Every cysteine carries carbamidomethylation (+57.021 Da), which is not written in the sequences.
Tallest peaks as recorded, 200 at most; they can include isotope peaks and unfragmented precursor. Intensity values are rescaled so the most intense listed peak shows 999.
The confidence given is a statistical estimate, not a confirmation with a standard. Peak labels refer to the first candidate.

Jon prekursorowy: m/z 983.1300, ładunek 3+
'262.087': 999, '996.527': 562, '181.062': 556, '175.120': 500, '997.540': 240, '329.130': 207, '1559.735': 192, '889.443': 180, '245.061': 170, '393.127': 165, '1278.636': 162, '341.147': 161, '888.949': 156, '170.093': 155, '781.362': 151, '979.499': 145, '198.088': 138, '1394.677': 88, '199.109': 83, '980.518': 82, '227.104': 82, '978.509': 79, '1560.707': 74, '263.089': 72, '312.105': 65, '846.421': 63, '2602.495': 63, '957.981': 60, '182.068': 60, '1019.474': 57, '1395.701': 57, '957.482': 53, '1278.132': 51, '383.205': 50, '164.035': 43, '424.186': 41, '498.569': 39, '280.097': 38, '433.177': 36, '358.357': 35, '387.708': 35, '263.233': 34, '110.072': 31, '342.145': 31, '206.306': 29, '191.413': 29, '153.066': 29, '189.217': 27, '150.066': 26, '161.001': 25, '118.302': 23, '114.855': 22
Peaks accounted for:
m/z 175.120: y1
m/z 996.527: y9
m/z 1394.677: y12
m/z 888.949: y15²⁺
m/z 957.482: y16²⁺
m/z 1278.132: y22²⁺
m/z 262.087: b2
m/z 393.127: b3
m/z 978.509: y9-H2O
m/z 979.499: y9-NH3
m/z 198.088: b2-CH4SO
m/z 245.061: b2-NH3
m/z 329.130: b3-CH4SO
m/z 199.109: int(PE-CO)
m/z 227.104: int(PE)
m/z 341.147: int(PEN)
m/z 383.205: int(PER)
m/z 781.362: int(PERPWD)
m/z 110.072: immonium H
m/z 263.089: b2 M+1
m/z 889.443: y15²⁺ M+1
m/z 957.981: y16²⁺ M+1
First choice: NM[+15.9949]MPENTVTHPERPWDQGGITHLDR 0.90
PTMs: oxidation on M2
Theoretical neutral mass: 2946.3501 Da
Precursor mass error: +6.1 ppm
Intensity explained: 64%
Bond coverage: 7 of 24
Protein's organism: Homo sapiens

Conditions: Derived from Homo sapiens. The digestion used trypsin. Fragmentation by HCD.